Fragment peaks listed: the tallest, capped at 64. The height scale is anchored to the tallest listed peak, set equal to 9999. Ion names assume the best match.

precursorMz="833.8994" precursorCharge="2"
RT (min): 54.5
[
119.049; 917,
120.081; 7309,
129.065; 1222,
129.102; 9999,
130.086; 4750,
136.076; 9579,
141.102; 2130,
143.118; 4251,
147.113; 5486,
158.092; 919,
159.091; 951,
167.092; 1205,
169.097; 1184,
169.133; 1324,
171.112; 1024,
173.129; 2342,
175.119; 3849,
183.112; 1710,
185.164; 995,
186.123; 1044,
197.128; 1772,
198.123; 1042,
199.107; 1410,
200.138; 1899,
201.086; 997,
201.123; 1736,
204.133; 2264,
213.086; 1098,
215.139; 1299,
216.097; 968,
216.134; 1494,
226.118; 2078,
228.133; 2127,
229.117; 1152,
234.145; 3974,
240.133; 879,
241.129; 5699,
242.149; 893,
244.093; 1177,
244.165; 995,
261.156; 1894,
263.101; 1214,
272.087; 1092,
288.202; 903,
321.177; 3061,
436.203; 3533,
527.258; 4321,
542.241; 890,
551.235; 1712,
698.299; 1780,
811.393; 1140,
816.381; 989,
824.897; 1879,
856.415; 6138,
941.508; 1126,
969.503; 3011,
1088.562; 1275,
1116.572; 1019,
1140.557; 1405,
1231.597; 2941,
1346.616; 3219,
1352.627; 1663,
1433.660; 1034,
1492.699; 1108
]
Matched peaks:
mz,ion
120.081,imm(F)
129.102,y1-H2O
130.086,y1-NH3
147.113,y1
173.129,int LS-CO
183.112,int LS-H2O
201.123,int LS
213.086,int PD
216.134,y2-H2O
229.117,int DL
234.145,y2
263.101,int FD
321.177,y3
436.203,y4
527.258,b4
551.235,y5
698.299,y6
811.393,y7
824.897,prec-H2O^2
856.415,b7
941.508,a8
969.503,b8
1116.572,b9
1140.557,y10
1231.597,b10
1346.616,b11
1352.627,y12
1433.660,b12
Proposed sequence: [Carbamidomethyl]-TRPDLSEIFDDSSK - possible

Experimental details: The sample was taken from Escherichia coli. The proteins had been digested by trypsin. Note that the data were acquired on Q Exactive with HCD fragmentation.